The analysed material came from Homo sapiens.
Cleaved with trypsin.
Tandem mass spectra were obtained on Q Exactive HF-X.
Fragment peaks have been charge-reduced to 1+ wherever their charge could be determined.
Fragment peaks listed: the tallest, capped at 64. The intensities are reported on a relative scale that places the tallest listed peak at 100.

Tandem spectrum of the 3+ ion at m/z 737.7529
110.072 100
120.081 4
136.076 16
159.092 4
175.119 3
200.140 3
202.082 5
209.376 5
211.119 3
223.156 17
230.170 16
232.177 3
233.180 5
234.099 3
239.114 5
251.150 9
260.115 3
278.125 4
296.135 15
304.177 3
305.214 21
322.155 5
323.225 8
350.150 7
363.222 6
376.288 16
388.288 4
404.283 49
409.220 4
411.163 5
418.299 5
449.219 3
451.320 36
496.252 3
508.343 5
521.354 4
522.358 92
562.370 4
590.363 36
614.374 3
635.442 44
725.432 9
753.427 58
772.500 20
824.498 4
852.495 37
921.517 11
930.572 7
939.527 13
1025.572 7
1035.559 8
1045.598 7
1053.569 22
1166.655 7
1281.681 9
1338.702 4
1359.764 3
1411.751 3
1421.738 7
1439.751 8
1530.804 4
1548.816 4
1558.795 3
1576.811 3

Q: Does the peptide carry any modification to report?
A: Yes, it carries a TMTpro tag on the N-terminus and a TMTpro tag on K14.

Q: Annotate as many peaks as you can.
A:
y(1): 451.320
y(2): 522.358
y(3): 635.442
y(4): 772.500
y(6): 930.572
y(7): 1045.598
y(10): 1359.764
b(1): 404.283
b(2): 590.363
b(3): 753.427
b(4): 852.495
b(5): 939.527
b(6): 1053.569
b(7): 1166.655
b(8): 1281.681
b(9): 1338.702
b(10): 1439.751
b(11): 1576.811
b(5)-H2O: 921.517
b(6)-H2O: 1035.559
b(10)-H2O: 1421.738
b(11)-H2O: 1558.795
a(1): 376.288
a(2): 562.370
a(3): 725.432
a(4): 824.498
a(6): 1025.572
a(10): 1411.751
a(11): 1548.816
int SN: 202.082
int TH-CO: 211.119
int HI-CO: 223.156
int TH: 239.114
int HI: 251.150
int GTH-H2O: 278.125
int GTH: 296.135
int WY-CO: 322.155
int WY: 350.150
int GTHI: 409.220
int DGTH: 411.163
int WYV: 449.219
immonium H: 110.072
immonium Y: 136.076
immonium W: 159.092
intact tag: 305.214

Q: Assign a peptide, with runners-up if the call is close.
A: (+304.21)-VWYVSNIDGTHIAK(+304.21)
ID confidence: 99%

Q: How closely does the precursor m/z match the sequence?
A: +1.1 ppm, based on a calculated m/z of 737.7521.